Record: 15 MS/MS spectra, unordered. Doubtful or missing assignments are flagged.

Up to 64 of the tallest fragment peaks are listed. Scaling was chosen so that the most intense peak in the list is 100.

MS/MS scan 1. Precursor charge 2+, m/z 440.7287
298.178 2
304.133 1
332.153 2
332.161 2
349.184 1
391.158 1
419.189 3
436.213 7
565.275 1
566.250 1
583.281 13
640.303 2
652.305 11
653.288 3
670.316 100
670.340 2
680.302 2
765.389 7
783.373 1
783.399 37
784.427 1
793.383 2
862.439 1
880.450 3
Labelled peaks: y3 +SSR = 349.18, y4 +S = 436.21, y5 +F = 583.28, y6 +S = 670.32, y7 +I = 783.40, b3 +PIS = 298.18, y3-NH3 = 332.15, y4-NH3 = 419.19, y5-H2O = 565.28, y5-NH3 = 566.25, y6-H2O = 652.31, y6-NH3 = 653.29, y7-H2O = 765.39, precursor = 880.45
Proposed peptides:
  PISFSSSR	firm
Formula: C38H61N11O13
Calculated monoisotopic mass: 879.4450 Da
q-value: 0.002
Cleavage: one end was not made by the enzyme

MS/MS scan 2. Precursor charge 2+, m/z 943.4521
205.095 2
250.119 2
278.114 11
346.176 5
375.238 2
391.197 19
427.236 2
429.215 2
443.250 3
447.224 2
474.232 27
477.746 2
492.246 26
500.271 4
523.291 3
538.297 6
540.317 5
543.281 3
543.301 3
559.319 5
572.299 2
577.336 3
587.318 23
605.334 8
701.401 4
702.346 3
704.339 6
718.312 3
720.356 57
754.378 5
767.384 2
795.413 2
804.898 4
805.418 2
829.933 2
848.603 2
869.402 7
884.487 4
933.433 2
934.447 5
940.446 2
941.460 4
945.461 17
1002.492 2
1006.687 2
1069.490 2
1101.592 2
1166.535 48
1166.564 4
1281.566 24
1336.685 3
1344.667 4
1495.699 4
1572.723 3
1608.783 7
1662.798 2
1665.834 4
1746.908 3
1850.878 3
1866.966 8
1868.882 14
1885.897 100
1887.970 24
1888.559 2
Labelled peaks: y3 +LSR = 375.24, y4 +Y = 538.30, y6 +SE = 754.38, y7 +D = 869.40, y8 +A = 940.45, y9 +E = 1069.49, y10 +P = 1166.54, y11 +D = 1281.57, y13 +TL = 1495.70, y14 +L = 1608.78, y14(2+) = 804.90, y15 +G = 1665.83, b2 +(+57.02)-YG = 278.11, b3 +L = 391.20, b4 +T = 492.25, b5 +L = 605.33, b6 +D = 720.36, b4-H2O = 474.23, b5-H2O = 587.32, b6-H2O = 702.35, a2 = 250.12, a5 = 577.34, precursor-H2O(2+) = 934.45, precursor = 1885.90, internal LTLD = 443.25
Proposed peptides:
  (+57.02)-YGLTLDPEADSEYLSR	fair

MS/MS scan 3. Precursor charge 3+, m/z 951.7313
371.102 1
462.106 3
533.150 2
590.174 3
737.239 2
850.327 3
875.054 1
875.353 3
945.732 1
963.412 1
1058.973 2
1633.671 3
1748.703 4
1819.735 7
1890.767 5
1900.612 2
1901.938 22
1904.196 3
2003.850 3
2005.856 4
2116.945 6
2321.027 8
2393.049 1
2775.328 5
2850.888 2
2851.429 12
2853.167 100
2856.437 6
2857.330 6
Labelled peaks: y13 = 1633.67, y14 +D = 1748.70, y15 +A = 1819.74, y16 +A = 1890.77, y17 +L = 2003.85, y18 +L = 2116.95, y18(2+) = 1058.97, y20 +GF = 2321.03, y23(3+) +C(+57.02)AA = 875.05, b4 = 462.11, b5 +A = 533.15, b6 +G = 590.17, b7 +F = 737.24, b8 +L = 850.33, b9 +L = 963.41, precursor-H2O(3+) = 945.73, precursor = 2853.17
Proposed peptides:
  C(+39.99)SC(+57.02)AAGFLLAADGKHC(+57.02)EDVNEC(+57.02)ETR	tentative

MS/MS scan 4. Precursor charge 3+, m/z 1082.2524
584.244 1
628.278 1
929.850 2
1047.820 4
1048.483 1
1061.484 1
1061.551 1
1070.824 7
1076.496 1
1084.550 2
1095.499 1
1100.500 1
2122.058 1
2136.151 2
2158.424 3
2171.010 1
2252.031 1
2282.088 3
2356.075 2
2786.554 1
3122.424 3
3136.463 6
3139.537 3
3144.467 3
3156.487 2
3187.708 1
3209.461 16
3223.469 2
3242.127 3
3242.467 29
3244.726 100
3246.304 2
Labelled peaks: none made
Proposed peptides: no peptide assigned

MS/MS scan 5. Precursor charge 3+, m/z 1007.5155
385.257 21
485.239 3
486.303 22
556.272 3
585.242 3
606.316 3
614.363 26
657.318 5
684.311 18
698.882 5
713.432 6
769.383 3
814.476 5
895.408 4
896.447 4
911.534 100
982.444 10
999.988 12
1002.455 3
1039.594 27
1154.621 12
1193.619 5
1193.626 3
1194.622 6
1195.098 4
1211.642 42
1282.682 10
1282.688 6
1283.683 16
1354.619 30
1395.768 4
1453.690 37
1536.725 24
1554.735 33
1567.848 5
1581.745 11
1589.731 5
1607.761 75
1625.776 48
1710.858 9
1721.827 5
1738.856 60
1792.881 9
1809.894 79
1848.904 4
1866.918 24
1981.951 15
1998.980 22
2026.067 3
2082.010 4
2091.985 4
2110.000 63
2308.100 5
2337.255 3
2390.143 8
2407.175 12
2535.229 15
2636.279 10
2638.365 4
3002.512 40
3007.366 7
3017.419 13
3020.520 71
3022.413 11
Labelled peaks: y3 +PLR = 385.26, y4 +T = 486.30, y5 +Q = 614.36, y6 +V = 713.43, y7 +T = 814.48, y8 +P = 911.53, y9 +Q = 1039.59, y10 +D = 1154.62, y11 +G = 1211.64, y12 +A = 1282.68, y13 +L = 1395.77, y15 +TA = 1567.85, b5 = 585.24, b6 +V = 684.31, b8 +PN = 895.41, b9 +S = 982.44, b12 +PFQ = 1354.62, b13 +V = 1453.69, b14 +T = 1554.74, b15 +A = 1625.78, b16 +L = 1738.86, b17 +A = 1809.89, b18 +G = 1866.92, b19 +D = 1981.95, b20 +Q = 2110.00, b22 +PT = 2308.10, b23 +V = 2407.18, b24 +Q = 2535.23, b25 +T = 2636.28, y11-H2O = 1193.63, y11-NH3 = 1194.62, b14-H2O = 1536.73, b15-H2O = 1607.76, b16-NH3 = 1721.83, b17-NH3 = 1792.88, b17-H2O(2+) = 896.45, b18-H2O = 1848.90, b20-H2O = 2091.99, b23-NH3 = 2390.14, a16 = 1710.86, a20 = 2082.01, precursor = 3020.52
Proposed peptides:
  FGGEH(+57.02)VPNSPFQVTALAGDQPTVQTPLR	tentative
  FGGE(+57.02)HVPNSPFQVTALAGDQPTVQTPLR	speculative

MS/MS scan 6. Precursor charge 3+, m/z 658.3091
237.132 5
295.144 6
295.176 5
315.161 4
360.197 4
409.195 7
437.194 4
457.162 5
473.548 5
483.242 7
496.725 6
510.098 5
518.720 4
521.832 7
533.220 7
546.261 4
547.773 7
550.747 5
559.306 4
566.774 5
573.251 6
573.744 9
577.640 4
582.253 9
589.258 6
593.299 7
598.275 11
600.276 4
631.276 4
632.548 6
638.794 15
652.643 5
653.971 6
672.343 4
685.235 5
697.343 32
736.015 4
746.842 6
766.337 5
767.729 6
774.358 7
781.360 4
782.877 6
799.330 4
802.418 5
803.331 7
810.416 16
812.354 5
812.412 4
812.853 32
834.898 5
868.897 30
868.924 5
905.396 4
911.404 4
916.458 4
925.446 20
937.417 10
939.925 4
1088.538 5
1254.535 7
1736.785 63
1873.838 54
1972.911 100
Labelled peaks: none made
Proposed peptides: no confident match

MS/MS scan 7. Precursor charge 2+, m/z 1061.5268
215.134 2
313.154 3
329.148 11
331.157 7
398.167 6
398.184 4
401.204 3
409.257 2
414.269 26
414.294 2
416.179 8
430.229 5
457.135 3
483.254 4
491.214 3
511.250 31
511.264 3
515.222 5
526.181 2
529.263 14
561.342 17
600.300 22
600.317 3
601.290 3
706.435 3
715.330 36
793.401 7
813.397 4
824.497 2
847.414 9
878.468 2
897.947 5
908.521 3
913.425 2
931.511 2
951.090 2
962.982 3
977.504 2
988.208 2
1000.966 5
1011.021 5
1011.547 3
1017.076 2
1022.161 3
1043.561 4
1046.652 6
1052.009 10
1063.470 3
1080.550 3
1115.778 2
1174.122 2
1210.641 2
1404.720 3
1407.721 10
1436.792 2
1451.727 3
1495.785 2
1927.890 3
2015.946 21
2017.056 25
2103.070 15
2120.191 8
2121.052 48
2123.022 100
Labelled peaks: y4 = 414.27, y5 +F = 561.34, y12 = 1407.72, b3 +(+57.02)-AAE = 329.15, b4 +S = 416.18, b5 +L = 529.26, b6 +A = 600.30, b7 +D = 715.33, b9 +PT = 913.43, b4-H2O = 398.17, b5-H2O = 511.25, internal AESL = 401.20, internal PTEY = 491.21
Proposed peptides:
  (+57.02)-AAESLADPTEYENLFPGLK	tentative

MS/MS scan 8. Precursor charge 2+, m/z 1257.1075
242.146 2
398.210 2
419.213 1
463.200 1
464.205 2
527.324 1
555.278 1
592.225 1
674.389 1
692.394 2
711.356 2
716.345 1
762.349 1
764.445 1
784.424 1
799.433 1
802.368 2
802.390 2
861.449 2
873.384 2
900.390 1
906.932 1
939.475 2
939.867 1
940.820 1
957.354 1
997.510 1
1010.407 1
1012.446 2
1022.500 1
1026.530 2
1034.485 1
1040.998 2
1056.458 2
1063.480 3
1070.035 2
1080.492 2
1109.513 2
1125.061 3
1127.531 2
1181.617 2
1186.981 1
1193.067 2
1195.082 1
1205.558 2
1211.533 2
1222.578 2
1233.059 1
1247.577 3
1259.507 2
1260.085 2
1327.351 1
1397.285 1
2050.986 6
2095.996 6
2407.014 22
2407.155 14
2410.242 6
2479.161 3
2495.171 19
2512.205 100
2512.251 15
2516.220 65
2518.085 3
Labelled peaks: y4 = 463.20, y10 = 1063.48, y20 = 2096.00, b8 = 802.37, b20 = 2050.99
Proposed peptides:
  AAFQPEASPSHLTLN(+0.98)SGLVESEDL	tentative

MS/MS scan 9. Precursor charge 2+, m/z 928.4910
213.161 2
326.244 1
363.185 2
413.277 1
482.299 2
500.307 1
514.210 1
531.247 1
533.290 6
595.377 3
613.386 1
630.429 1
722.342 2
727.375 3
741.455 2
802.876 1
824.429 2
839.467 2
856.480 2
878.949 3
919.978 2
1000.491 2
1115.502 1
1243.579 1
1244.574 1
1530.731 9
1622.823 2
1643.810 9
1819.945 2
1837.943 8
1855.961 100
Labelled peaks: y3 +ESK = 363.19, y5 +GI = 533.29, y6 +H(+57.02) = 727.38, y8 +C(+57.02)L = 1000.49, y9 +D = 1115.50, y10 +Q = 1243.58, y12(2+) +SL = 722.34, y13 +S = 1530.73, y14 +I = 1643.81, y15(2+) +L = 878.95, b2 +VL = 213.16, b3 +I = 326.24, b4 +S = 413.28, b5 +S = 500.31, b6 +L = 613.39, b7 +Q = 741.46, b8 +D = 856.48, b14 = 1622.82, b5-H2O = 482.30, b6-H2O = 595.38, b8-NH3 = 839.47, precursor-NH3(2+) = 919.98, precursor = 1855.96, y10 13C = 1244.57
Proposed peptides:
  VLISSLQDC(+57.02)LH(+57.02)GIESK	fair

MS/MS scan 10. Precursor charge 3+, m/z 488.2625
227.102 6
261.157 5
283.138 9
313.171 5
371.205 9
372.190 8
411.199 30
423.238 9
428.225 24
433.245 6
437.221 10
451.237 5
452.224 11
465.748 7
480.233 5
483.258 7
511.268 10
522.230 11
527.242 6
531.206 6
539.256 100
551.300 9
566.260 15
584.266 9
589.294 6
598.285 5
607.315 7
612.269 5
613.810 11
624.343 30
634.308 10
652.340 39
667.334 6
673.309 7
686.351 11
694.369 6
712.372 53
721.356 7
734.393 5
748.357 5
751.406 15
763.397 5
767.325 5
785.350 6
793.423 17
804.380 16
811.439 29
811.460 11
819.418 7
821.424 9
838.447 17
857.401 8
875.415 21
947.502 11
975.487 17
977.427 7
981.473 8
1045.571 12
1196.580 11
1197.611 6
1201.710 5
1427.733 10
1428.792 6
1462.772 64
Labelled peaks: y2 +NK = 261.16, y5(2+) +HVQ = 313.17, y6 +S = 712.37, y7 +V = 811.44, b3 +QT(-18.01)A = 283.14, b4 +Q = 411.20, b5 +Q = 539.26, b6 +I = 652.34, b7 +V = 751.41, b8 +S = 838.45, b9 +H = 975.49, y3-H2O = 371.21, y3-NH3 = 372.19, y6-H2O = 694.37, y7-H2O = 793.42, b5-NH3 = 522.23, b7-NH3 = 734.39, b8-NH3 = 821.42, a6 = 624.34, a9 = 947.50, precursor = 1462.77, internal SHVQ = 452.22
Proposed peptides:
  QT(-18.01)AQQIVSHVQNK	fair

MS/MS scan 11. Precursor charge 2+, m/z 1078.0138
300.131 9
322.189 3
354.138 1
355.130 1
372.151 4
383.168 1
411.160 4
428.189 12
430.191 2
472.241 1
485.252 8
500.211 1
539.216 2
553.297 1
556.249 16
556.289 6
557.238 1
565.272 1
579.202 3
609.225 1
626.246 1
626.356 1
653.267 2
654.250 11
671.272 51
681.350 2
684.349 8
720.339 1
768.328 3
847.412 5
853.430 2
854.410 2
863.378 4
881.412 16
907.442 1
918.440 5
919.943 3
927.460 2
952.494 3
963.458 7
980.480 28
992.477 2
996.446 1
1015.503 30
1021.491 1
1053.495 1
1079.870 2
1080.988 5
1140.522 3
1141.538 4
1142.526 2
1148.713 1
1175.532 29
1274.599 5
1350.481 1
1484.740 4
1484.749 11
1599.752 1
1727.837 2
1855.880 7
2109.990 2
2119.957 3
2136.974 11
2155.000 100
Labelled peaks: y2 +FR = 322.19, y3 +Y = 485.25, y4 +A = 556.29, y5 +Q = 684.35, y6 +Y = 847.41, y7 +A = 918.44, y8 +P = 1015.50, y9 +C(+57.02) = 1175.53, y10 +V = 1274.60, y12 +PL = 1484.74, y14 +QD = 1727.84, y15 +Q = 1855.88, y16(2+) +Q = 992.48, b2 +(+57.02)-NQ = 300.13, b3 +Q = 428.19, b4 +Q = 556.25, b5 +D = 671.27, b6 +P = 768.33, b7 +L = 881.41, b8 +V = 980.48, b9 +C(+57.02) = 1140.52, y15-NH3(2+) = 919.94, b3-NH3 = 411.16, b4-NH3 = 539.22, b5-H2O = 653.27, b5-NH3 = 654.25, b8-NH3 = 963.46, precursor = 2155.00, internal QQD = 372.15, internal QQQD = 500.21
Proposed peptides:
  (+57.02)-NQQQDPLVC(+57.02)PAYQAYFR	good
Formula: C95H139N27O29S
Calculated monoisotopic mass: 2153.9953 Da
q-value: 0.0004

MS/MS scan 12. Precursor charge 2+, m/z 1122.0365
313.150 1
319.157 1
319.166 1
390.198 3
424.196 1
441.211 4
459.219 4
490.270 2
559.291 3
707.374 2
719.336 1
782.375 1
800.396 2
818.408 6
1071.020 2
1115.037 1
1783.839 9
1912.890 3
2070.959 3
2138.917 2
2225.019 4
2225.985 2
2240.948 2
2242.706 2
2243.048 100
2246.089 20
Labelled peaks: y3 +N(+0.98)GK = 319.16, y4 +A = 390.20, y7 +FAV = 707.37, y18 = 1912.89, y20 +GT = 2070.96, b5 = 459.22, b7 +PY = 719.34, b8 +V = 818.41, b4-H2O = 313.15, b5-H2O = 441.21, b8-H2O = 800.40, precursor = 2243.05
Proposed peptides:
  TAGTQPYVGTDTTENFAVAN(+0.98)GK	good
Formula: C96H147N25O37
Calculated monoisotopic mass: 2242.0390 Da
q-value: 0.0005

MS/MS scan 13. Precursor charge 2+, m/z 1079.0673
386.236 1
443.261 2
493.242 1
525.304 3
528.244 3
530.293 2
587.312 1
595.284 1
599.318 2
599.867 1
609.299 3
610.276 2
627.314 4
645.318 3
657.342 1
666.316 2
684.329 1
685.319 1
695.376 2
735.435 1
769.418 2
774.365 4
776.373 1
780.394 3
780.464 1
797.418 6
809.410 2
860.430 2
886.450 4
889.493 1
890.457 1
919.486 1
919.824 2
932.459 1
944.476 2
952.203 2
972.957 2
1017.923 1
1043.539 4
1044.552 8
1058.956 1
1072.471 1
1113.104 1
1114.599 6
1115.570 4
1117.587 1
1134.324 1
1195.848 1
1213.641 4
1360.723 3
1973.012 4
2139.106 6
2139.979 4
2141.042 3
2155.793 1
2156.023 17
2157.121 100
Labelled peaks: y4 = 443.26, y5 +S = 530.29, y6 +D = 645.32, y7 +E = 774.37, y12 = 1213.64, y13 +F = 1360.72, y20 = 1973.01, b6 = 528.24, b7 +V = 627.31, b8 +G = 684.33, b9 +I = 797.42, b10 +F = 944.48, b11 +V = 1043.54, b12 +A = 1114.60, b7-H2O = 609.30, b7-NH3 = 610.28, b8-H2O = 666.32, b9-NH3 = 780.39, a7 = 599.32, a9 = 769.42, precursor = 2157.12
Proposed peptides:
  LAGGNDVGIFVAGVLEDSPAAK(+57.02)	tentative
  LAGGNDVGIFVAGVLED(+57.02)SPAAK	speculative

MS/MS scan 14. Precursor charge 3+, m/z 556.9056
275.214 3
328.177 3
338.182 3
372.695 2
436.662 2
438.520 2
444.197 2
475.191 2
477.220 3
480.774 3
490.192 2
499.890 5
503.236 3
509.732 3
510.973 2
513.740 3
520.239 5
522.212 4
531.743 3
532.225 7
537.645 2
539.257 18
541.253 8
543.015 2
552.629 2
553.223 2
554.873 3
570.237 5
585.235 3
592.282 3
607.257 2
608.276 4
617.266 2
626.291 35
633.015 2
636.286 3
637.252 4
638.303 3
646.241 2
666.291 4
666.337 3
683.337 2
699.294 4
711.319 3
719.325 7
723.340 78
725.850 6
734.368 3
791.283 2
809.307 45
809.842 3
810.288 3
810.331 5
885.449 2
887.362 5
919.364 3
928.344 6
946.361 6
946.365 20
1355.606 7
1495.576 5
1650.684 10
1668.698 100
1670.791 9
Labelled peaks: y2 +YR = 338.18, y5 +GGS = 539.26, y6 +S = 626.29, y7 +P = 723.34, y12(2+) = 699.29, b6 = 809.31, b7 +H = 946.37, b8(2+) +P = 522.21, y6-H2O = 608.28, b7-H2O = 928.34, b10-H2O(2+) = 585.24, precursor = 1668.70
Proposed peptides:
  DRD(+57.02)YSDHPSGGSYR	speculative
  (+57.02)-DRDYSDHPSGGSYR	speculative
  DRDYSD(+57.02)HPSGGSYR	speculative
  D(+57.02)RDYSDHPSGGSYR	speculative

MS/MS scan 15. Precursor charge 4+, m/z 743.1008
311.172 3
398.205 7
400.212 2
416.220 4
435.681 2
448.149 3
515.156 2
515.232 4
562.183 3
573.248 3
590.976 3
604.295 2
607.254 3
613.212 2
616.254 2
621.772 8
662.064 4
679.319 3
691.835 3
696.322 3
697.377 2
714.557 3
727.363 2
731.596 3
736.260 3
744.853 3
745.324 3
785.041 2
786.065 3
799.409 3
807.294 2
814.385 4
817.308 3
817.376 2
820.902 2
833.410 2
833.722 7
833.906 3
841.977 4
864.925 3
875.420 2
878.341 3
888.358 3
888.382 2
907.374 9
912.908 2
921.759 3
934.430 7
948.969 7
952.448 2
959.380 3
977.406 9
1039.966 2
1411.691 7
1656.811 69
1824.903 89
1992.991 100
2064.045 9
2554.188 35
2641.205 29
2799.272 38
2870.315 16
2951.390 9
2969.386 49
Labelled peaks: y14 = 1656.81, y16 +PA = 1824.90, y18 +PA = 1992.99, y19 +A = 2064.05, y21(3+) +C(+71.04)D = 785.04, y24 +GGS = 2554.19, y25 +S = 2641.21, y27 +SA = 2799.27, y28 +A = 2870.32, b5 = 416.22, b11 = 977.41, y7-H2O = 833.41, b4-H2O = 311.17, b5-H2O = 398.21, b10-H2O = 888.36, b11-H2O = 959.38, precursor = 2969.39, internal SC(+71.04)DA = 448.15
Proposed peptides:
  VASASGGSC(+71.04)DAPAPAPFNHRPGSHLDSHR	speculative

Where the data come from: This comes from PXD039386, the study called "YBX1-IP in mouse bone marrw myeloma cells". The specimen is from Mus musculus. Recorded for this sample: material: bone marrow myeloma cells; treatment: immunoprecipitation with anti-YBX1 antibody; extract: YBX1 immunoprecipitate, in-gel trypsin digest. Digestion of the proteins employed trypsin. Measured on Q Exactive HF (CID).